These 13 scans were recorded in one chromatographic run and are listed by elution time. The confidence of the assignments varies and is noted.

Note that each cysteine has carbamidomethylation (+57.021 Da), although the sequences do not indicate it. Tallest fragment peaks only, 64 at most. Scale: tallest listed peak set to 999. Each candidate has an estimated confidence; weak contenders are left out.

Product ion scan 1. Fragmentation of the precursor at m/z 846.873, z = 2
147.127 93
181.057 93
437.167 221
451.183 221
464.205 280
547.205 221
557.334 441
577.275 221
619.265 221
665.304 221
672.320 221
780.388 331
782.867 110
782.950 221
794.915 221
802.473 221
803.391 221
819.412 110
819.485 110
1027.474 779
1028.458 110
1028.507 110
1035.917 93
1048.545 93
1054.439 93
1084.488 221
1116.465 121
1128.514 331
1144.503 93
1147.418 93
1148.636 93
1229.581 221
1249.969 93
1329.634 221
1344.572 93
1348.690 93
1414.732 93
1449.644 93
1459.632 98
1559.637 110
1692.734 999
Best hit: AYDSQTPDTHISKDD (confidence 0.90)
Formula: C70H105N19O30
Ions assigned:
147.127 93 none
181.057 93 none
437.167 221 b_4
451.183 221 none
464.205 280 y_4
547.205 221 b_5-H2O
557.334 441 none
577.275 221 y_5
619.265 221 none
665.304 221 none
672.320 221 y_12(2+)
780.388 331 none
782.867 110 none
782.950 221 none
794.915 221 none
802.473 221 none
803.391 221 none
819.412 110 none
819.485 110 none
1027.474 779 y_9
1028.458 110 none
1028.507 110 none
1035.917 93 none
1048.545 93 none
1054.439 93 none
1084.488 221 none
1116.465 121 b_10
1128.514 331 y_10
1144.503 93 none
1147.418 93 none
1148.636 93 none
1229.581 221 none
1249.969 93 none
1329.634 221 none
1344.572 93 none
1348.690 93 none
1414.732 93 none
1449.644 93 none
1459.632 98 none
1559.637 110 none
1692.734 999 precursor

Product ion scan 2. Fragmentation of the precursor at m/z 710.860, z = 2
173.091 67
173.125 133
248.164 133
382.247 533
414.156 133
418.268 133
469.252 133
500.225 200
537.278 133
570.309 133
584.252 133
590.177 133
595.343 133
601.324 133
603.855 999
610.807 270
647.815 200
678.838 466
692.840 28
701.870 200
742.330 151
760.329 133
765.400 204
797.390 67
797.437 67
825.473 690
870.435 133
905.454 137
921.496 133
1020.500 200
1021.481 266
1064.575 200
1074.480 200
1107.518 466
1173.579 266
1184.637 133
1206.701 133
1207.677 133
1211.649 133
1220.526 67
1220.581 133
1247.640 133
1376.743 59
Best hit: LSLSDEDKDAVTK (confidence 0.99)
Formula: C59H101N15O25
Ions assigned:
173.091 67 none
173.125 133 none
248.164 133 y_2
382.247 533 none
414.156 133 none
418.268 133 y_4
469.252 133 none
500.225 200 none
537.278 133 none
570.309 133 none
584.252 133 none
590.177 133 none
595.343 133 none
601.324 133 none
603.855 999 none
610.807 270 y_11(2+)
647.815 200 none
678.838 466 none
692.840 28 none
701.870 200 precursor-H2O(2+)
742.330 151 b_7-H2O
760.329 133 b_7
765.400 204 none
797.390 67 none
797.437 67 none
825.473 690 none
870.435 133 b_8-H2O
905.454 137 y_8
921.496 133 none
1020.500 200 y_9
1021.481 266 none
1064.575 200 none
1074.480 200 b_10
1107.518 466 y_10
1173.579 266 b_11
1184.637 133 none
1206.701 133 none
1207.677 133 none
1211.649 133 none
1220.526 67 none
1220.581 133 y_11
1247.640 133 none
1376.743 59 none

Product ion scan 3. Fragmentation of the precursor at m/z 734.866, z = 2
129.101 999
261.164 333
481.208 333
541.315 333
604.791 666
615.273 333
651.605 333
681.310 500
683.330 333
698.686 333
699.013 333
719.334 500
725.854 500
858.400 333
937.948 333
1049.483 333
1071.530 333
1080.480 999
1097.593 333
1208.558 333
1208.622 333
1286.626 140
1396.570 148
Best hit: IFKDANVTCSWK (confidence 0.90)
Formula: C66H101N17O19S
Ions assigned:
129.101 999 y_1-H2O
261.164 333 b_2
481.208 333 none
541.315 333 none
604.791 666 y_10(2+)
615.273 333 none
651.605 333 none
681.310 500 y_5
683.330 333 none
698.686 333 none
699.013 333 none
719.334 500 none
725.854 500 precursor-H2O(2+)
858.400 333 none
937.948 333 none
1049.483 333 none
1071.530 333 none
1080.480 999 y_9
1097.593 333 none
1208.558 333 y_10
1208.622 333 none
1286.626 140 none
1396.570 148 none

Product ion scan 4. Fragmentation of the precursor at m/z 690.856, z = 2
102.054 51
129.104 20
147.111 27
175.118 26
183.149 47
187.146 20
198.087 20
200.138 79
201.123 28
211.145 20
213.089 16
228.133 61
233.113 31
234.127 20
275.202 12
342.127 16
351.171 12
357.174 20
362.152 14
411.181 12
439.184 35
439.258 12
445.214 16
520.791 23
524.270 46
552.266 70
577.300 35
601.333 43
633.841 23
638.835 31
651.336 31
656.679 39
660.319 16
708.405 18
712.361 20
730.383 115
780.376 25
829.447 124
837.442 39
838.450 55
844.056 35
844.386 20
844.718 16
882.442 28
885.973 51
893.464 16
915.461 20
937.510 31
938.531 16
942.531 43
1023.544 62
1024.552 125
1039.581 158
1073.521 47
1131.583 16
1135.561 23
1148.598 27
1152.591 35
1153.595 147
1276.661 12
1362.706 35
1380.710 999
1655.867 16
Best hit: [Gln->pyro-Glu]-QTEPIVEYYKK (confidence 0.99)
Formula: C65H97N13O20
Ions assigned:
102.054 51 immonium E
129.104 20 y_1-H2O
147.111 27 y_1
175.118 26 none
183.149 47 none
187.146 20 none
198.087 20 none
200.138 79 none
201.123 28 none
211.145 20 none
213.089 16 b_2
228.133 61 none
233.113 31 none
234.127 20 none
275.202 12 none
342.127 16 b_3
351.171 12 none
357.174 20 y_5-NH3(2+)
362.152 14 none
411.181 12 none
439.184 35 b_4
439.258 12 EPIV internal
445.214 16 none
520.791 23 none
524.270 46 a_5
552.266 70 b_5
577.300 35 none
601.333 43 y_4
633.841 23 none
638.835 31 none
651.336 31 b_6
656.679 39 none
660.319 16 none
708.405 18 none
712.361 20 y_5-H2O
730.383 115 y_5
780.376 25 b_7
829.447 124 y_6
837.442 39 none
838.450 55 none
844.056 35 none
844.386 20 none
844.718 16 none
882.442 28 none
885.973 51 none
893.464 16 none
915.461 20 none
937.510 31 none
938.531 16 none
942.531 43 y_7
1023.544 62 none
1024.552 125 none
1039.581 158 y_8
1073.521 47 none
1131.583 16 none
1135.561 23 none
1148.598 27 none
1152.591 35 none
1153.595 147 none
1276.661 12 none
1362.706 35 none
1380.710 999 precursor
1655.867 16 none
Probable second peptide in the scan: NLESVEELYKR/2 at m/z 690.36, with y_1 175.118, b_2 228.133, y_5 708.405, y_6 837.442, y_8 1023.544, y_9 1152.591

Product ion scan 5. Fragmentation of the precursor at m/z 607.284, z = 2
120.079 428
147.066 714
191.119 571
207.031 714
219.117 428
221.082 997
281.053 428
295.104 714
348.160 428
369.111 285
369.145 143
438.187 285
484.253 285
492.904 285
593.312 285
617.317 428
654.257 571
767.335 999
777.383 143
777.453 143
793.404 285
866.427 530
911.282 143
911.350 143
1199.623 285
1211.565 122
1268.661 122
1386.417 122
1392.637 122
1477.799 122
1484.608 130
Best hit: AFEVLSECMK (confidence 0.90)
Formula: C52H84N12O17S2
Ions assigned:
120.079 428 immonium F
147.066 714 none
191.119 571 a_2
207.031 714 none
219.117 428 b_2
221.082 997 none
281.053 428 none
295.104 714 none
348.160 428 b_3
369.111 285 none
369.145 143 none
438.187 285 y_3
484.253 285 none
492.904 285 none
593.312 285 none
617.317 428 none
654.257 571 y_5
767.335 999 y_6
777.383 143 none
777.453 143 none
793.404 285 none
866.427 530 y_7
911.282 143 none
911.350 143 none
1199.623 285 none
1211.565 122 none
1268.661 122 none
1386.417 122 none
1392.637 122 none
1477.799 122 none
1484.608 130 none

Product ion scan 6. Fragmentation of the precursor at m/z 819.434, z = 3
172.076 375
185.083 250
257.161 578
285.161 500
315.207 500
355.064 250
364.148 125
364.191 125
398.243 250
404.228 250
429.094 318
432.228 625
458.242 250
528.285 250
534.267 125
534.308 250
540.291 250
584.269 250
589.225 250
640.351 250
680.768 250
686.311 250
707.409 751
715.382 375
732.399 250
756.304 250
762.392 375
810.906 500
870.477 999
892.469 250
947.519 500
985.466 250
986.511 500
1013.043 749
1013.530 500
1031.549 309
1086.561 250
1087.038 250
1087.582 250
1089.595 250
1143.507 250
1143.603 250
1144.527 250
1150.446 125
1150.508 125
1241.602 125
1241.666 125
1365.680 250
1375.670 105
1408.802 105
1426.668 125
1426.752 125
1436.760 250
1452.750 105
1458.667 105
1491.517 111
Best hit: GNLFLQDNKLDNTLYTKYPAK (confidence 0.90)
Formula: C112H174N28O34
Ions assigned:
172.076 375 b_2
185.083 250 none
257.161 578 a_3
285.161 500 b_3
315.207 500 y_3
355.064 250 none
364.148 125 none
364.191 125 none
398.243 250 none
404.228 250 a_4
429.094 318 none
432.228 625 b_4
458.242 250 none
528.285 250 b_5-NH3
534.267 125 none
534.308 250 none
540.291 250 none
584.269 250 none
589.225 250 none
640.351 250 none
680.768 250 none
686.311 250 none
707.409 751 y_6
715.382 375 none
732.399 250 none
756.304 250 none
762.392 375 none
810.906 500 none
870.477 999 y_7
892.469 250 y_15(2+)
947.519 500 none
985.466 250 none
986.511 500 none
1013.043 749 y_17(2+)
1013.530 500 b_9-NH3
1031.549 309 none
1086.561 250 y_18(2+)
1087.038 250 none
1087.582 250 none
1089.595 250 none
1143.507 250 none
1143.603 250 b_10
1144.527 250 none
1150.446 125 none
1150.508 125 none
1241.602 125 b_11-NH3
1241.666 125 none
1365.680 250 none
1375.670 105 none
1408.802 105 none
1426.668 125 none
1426.752 125 y_12
1436.760 250 none
1452.750 105 none
1458.667 105 none
1491.517 111 none

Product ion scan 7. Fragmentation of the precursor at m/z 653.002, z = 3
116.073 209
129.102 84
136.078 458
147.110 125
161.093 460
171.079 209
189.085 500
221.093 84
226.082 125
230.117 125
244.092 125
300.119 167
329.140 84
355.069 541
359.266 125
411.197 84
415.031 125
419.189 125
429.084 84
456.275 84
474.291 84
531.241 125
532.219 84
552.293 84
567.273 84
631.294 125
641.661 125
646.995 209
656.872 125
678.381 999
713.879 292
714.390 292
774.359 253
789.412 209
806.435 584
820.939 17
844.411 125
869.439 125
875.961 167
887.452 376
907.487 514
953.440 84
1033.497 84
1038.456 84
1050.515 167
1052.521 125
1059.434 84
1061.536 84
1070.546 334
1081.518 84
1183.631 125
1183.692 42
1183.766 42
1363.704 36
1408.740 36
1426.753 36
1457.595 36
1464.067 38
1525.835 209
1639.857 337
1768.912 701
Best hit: STENVDKIYTQGFDVLK (confidence 0.99)
Formula: C87H137N21O30
Ions assigned:
116.073 209 none
129.102 84 y_1-H2O
136.078 458 immonium Y
147.110 125 y_1
161.093 460 a_2
171.079 209 b_2-H2O
189.085 500 b_2
221.093 84 none
226.082 125 EN-H2O internal
230.117 125 none
244.092 125 EN internal
300.119 167 b_3-H2O
329.140 84 none
355.069 541 none
359.266 125 y_3
411.197 84 none
415.031 125 none
419.189 125 GFDV internal
429.084 84 none
456.275 84 y_4-H2O
474.291 84 y_4
531.241 125 b_5
532.219 84 none
552.293 84 none
567.273 84 b_10-H2O(2+)
631.294 125 none
641.661 125 none
646.995 209 precursor-H2O(3+)
656.872 125 none
678.381 999 y_6
713.879 292 y_12(2+)
714.390 292 none
774.359 253 b_7
789.412 209 y_7-NH3
806.435 584 y_7
820.939 17 none
844.411 125 none
869.439 125 b_8-H2O
875.961 167 y_15-H2O(2+)
887.452 376 b_8
907.487 514 y_8
953.440 84 none
1033.497 84 b_9-NH3
1038.456 84 none
1050.515 167 b_9
1052.521 125 y_9-H2O
1059.434 84 none
1061.536 84 none
1070.546 334 y_9
1081.518 84 none
1183.631 125 y_10
1183.692 42 none
1183.766 42 none
1363.704 36 none
1408.740 36 y_12-H2O
1426.753 36 y_12
1457.595 36 none
1464.067 38 none
1525.835 209 y_13
1639.857 337 y_14
1768.912 701 y_15

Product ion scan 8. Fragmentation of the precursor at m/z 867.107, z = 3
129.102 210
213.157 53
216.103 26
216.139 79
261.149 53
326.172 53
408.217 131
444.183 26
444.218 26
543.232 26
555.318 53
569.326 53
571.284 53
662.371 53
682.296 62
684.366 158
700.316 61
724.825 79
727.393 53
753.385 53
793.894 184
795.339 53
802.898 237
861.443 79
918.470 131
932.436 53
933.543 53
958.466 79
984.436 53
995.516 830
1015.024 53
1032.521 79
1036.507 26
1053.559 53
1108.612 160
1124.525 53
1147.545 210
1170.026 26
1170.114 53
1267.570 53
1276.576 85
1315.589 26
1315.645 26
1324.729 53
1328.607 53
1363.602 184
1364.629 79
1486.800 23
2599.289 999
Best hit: RLIADDYANDESKIPVVEYFGGK (confidence 0.90)
Formula: C117H179N29O38
Ions assigned:
129.102 210 y_1-H2O
213.157 53 none
216.103 26 none
216.139 79 none
261.149 53 none
326.172 53 none
408.217 131 y_4
444.183 26 none
444.218 26 none
543.232 26 none
555.318 53 none
569.326 53 none
571.284 53 y_5
662.371 53 y_12(2+)
682.296 62 none
684.366 158 b_6
700.316 61 none
724.825 79 none
727.393 53 none
753.385 53 none
793.894 184 b_14-H2O(2+)
795.339 53 none
802.898 237 b_14(2+)
861.443 79 precursor-NH3(3+)
918.470 131 b_8
932.436 53 none
933.543 53 none
958.466 79 y_17(2+)
984.436 53 none
995.516 830 y_9
1015.024 53 b_18(2+)
1032.521 79 b_9
1036.507 26 none
1053.559 53 none
1108.612 160 y_10
1124.525 53 none
1147.545 210 b_10
1170.026 26 none
1170.114 53 none
1267.570 53 none
1276.576 85 b_11
1315.589 26 none
1315.645 26 none
1324.729 53 none
1328.607 53 none
1363.602 184 b_12
1364.629 79 none
1486.800 23 none
2599.289 999 precursor

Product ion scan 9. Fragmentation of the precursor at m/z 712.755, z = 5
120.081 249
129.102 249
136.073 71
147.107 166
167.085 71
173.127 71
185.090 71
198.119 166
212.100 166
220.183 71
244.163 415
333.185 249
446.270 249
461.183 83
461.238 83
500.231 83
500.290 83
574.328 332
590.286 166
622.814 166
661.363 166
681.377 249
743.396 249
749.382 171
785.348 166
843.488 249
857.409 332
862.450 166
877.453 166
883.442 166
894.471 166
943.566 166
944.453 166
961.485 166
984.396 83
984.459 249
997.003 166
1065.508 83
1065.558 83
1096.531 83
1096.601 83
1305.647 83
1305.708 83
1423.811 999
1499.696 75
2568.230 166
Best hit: NPEHVDLYQFMGKDNVPFHTVVFPSSQIGTR (confidence 0.60); alternatively other (confidence 0.40)
Ions assigned:
120.081 249 immonium F
129.102 249 none
136.073 71 immonium Y
147.107 166 none
167.085 71 none
173.127 71 none
185.090 71 none
198.119 166 none
212.100 166 b_2
220.183 71 none
244.163 415 none
333.185 249 y_3
446.270 249 y_4
461.183 83 b_4-NH3
461.238 83 none
500.231 83 none
500.290 83 none
574.328 332 y_5
590.286 166 none
622.814 166 none
661.363 166 y_6
681.377 249 none
743.396 249 none
749.382 171 none
785.348 166 none
843.488 249 none
857.409 332 none
862.450 166 none
877.453 166 none
883.442 166 none
894.471 166 none
943.566 166 none
944.453 166 b_16(2+)
961.485 166 none
984.396 83 none
984.459 249 b_17-NH3(2+)
997.003 166 none
1065.508 83 none
1065.558 83 none
1096.531 83 none
1096.601 83 none
1305.647 83 none
1305.708 83 none
1423.811 999 none
1499.696 75 none
2568.230 166 b_22

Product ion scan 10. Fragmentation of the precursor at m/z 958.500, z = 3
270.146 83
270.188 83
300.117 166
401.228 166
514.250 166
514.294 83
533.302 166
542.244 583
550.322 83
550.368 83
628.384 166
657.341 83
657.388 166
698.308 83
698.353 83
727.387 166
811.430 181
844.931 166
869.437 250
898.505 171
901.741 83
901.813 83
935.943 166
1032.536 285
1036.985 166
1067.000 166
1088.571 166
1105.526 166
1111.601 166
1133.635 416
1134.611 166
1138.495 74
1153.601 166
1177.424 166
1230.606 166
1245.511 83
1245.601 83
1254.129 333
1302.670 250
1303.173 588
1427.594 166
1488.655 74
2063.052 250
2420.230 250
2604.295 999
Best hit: LGVPSDELPNYEEALLPDKFISGLEK (confidence 0.90)
Formula: C131H205N29O43
Ions assigned:
270.146 83 none
270.188 83 none
300.117 166 PSD internal
401.228 166 none
514.250 166 none
514.294 83 none
533.302 166 y_5
542.244 583 PSDEL internal
550.322 83 none
550.368 83 none
628.384 166 none
657.341 83 none
657.388 166 none
698.308 83 none
698.353 83 none
727.387 166 none
811.430 181 b_8
844.931 166 none
869.437 250 none
898.505 171 none
901.741 83 none
901.813 83 none
935.943 166 none
1032.536 285 none
1036.985 166 none
1067.000 166 none
1088.571 166 y_19(2+)
1105.526 166 none
1111.601 166 none
1133.635 416 y_10
1134.611 166 none
1138.495 74 none
1153.601 166 none
1177.424 166 none
1230.606 166 none
1245.511 83 none
1245.601 83 y_22-NH3(2+)
1254.129 333 y_22(2+)
1302.670 250 y_23(2+)
1303.173 588 y_23(2+)+i
1427.594 166 none
1488.655 74 none
2063.052 250 y_18
2420.230 250 y_21
2604.295 999 y_23

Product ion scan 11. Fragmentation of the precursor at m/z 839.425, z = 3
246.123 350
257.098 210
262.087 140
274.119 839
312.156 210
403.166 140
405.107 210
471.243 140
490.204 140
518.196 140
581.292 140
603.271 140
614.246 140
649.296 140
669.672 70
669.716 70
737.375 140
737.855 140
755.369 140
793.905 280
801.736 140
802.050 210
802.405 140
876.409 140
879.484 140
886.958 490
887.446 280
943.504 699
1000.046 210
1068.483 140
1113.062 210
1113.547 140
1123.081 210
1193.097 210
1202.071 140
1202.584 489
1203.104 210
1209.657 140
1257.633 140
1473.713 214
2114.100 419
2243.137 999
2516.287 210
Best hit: ICEDILSVLTDHLISSAQTGESK (confidence 0.85); alternatively other (confidence 0.15)
Formula: C106H178N28O40S
Ions assigned:
246.123 350 a_2
257.098 210 none
262.087 140 none
274.119 839 b_2
312.156 210 none
403.166 140 b_3
405.107 210 CED internal
471.243 140 EDIL internal
490.204 140 none
518.196 140 b_4
581.292 140 none
603.271 140 none
614.246 140 none
649.296 140 none
669.672 70 none
669.716 70 none
737.375 140 y_14(2+)
737.855 140 none
755.369 140 none
793.905 280 y_15(2+)
801.736 140 none
802.050 210 none
802.405 140 none
876.409 140 y_9-H2O
879.484 140 none
886.958 490 y_17(2+)
887.446 280 none
943.504 699 y_18(2+)
1000.046 210 y_19(2+)
1068.483 140 none
1113.062 210 y_21-H2O(2+)
1113.547 140 y_21-NH3(2+)
1123.081 210 none
1193.097 210 y_22-H2O(2+)
1202.071 140 y_22(2+)
1202.584 489 none
1203.104 210 none
1209.657 140 none
1257.633 140 y_12
1473.713 214 y_14
2114.100 419 y_20
2243.137 999 y_21
2516.287 210 none

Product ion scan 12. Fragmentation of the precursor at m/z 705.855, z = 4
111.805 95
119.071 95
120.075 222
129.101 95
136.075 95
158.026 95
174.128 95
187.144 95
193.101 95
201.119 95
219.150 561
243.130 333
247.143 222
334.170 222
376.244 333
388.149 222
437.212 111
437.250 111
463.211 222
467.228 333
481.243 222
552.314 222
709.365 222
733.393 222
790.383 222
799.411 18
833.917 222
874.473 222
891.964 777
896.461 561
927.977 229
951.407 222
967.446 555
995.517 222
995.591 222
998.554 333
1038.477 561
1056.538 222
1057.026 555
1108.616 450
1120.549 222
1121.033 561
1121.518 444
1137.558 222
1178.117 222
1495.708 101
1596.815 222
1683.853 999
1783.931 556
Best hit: FVGYIEEEAVSTYSHLVYELDTKK (confidence 0.90)
Formula: C130H194N28O42
Ions assigned:
111.805 95 none
119.071 95 none
120.075 222 none
129.101 95 y_1-H2O
136.075 95 immonium Y
158.026 95 none
174.128 95 none
187.144 95 none
193.101 95 none
201.119 95 none
219.150 561 a_2
243.130 333 none
247.143 222 b_2
334.170 222 none
376.244 333 none
388.149 222 none
437.212 111 none
437.250 111 SHLV internal
463.211 222 none
467.228 333 b_4
481.243 222 none
552.314 222 none
709.365 222 b_6
733.393 222 none
790.383 222 none
799.411 18 none
833.917 222 y_14-NH3(2+)
874.473 222 none
891.964 777 y_15(2+)
896.461 561 y_7
927.977 229 none
951.407 222 none
967.446 555 b_8
995.517 222 none
995.591 222 none
998.554 333 none
1038.477 561 b_9
1056.538 222 y_18(2+)
1057.026 555 none
1108.616 450 y_9
1120.549 222 none
1121.033 561 y_19(2+)
1121.518 444 none
1137.558 222 b_10
1178.117 222 none
1495.708 101 none
1596.815 222 y_13
1683.853 999 y_14
1783.931 556 none

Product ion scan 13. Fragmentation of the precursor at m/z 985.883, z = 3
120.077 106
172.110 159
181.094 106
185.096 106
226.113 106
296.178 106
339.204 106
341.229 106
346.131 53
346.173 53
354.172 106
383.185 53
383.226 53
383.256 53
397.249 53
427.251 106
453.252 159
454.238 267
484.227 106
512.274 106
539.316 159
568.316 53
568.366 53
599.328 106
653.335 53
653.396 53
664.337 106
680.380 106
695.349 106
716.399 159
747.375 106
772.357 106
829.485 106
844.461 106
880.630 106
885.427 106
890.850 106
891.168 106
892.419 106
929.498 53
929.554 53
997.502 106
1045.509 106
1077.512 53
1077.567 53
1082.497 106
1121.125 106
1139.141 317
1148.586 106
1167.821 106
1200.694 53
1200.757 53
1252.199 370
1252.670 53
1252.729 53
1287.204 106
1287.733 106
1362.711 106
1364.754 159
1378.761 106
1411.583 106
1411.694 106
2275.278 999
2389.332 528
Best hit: DLGPALNPFGSFLLLQGLETLSLRVER (confidence 0.60); alternatively other (confidence 0.40)
Ions assigned:
120.077 106 none
172.110 159 none
181.094 106 none
185.096 106 none
226.113 106 none
296.178 106 none
339.204 106 LGPA internal
341.229 106 none
346.131 53 none
346.173 53 none
354.172 106 none
383.185 53 none
383.226 53 none
383.256 53 none
397.249 53 none
427.251 106 none
453.252 159 none
454.238 267 b_5
484.227 106 none
512.274 106 none
539.316 159 none
568.316 53 none
568.366 53 none
599.328 106 none
653.335 53 none
653.396 53 none
664.337 106 b_7-NH3
680.380 106 none
695.349 106 none
716.399 159 none
747.375 106 none
772.357 106 none
829.485 106 none
844.461 106 none
880.630 106 none
885.427 106 none
890.850 106 none
891.168 106 none
892.419 106 none
929.498 53 none
929.554 53 none
997.502 106 none
1045.509 106 none
1077.512 53 none
1077.567 53 none
1082.497 106 none
1121.125 106 none
1139.141 317 none
1148.586 106 none
1167.821 106 none
1200.694 53 none
1200.757 53 none
1252.199 370 none
1252.670 53 none
1252.729 53 none
1287.204 106 y_23(2+)
1287.733 106 none
1362.711 106 none
1364.754 159 none
1378.761 106 none
1411.583 106 none
1411.694 106 none
2275.278 999 y_20
2389.332 528 y_21

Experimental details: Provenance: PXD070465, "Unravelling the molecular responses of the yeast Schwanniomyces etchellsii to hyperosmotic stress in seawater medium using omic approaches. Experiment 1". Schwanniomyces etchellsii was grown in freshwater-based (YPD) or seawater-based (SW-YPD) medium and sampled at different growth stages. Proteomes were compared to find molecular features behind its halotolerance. Recorded for this sample: organism: Schwanniomyces etchellsii; strain: CECT 11406; material: yeast cells. Digestion protease: trypsin. MS instrument: TripleTOF 6600+.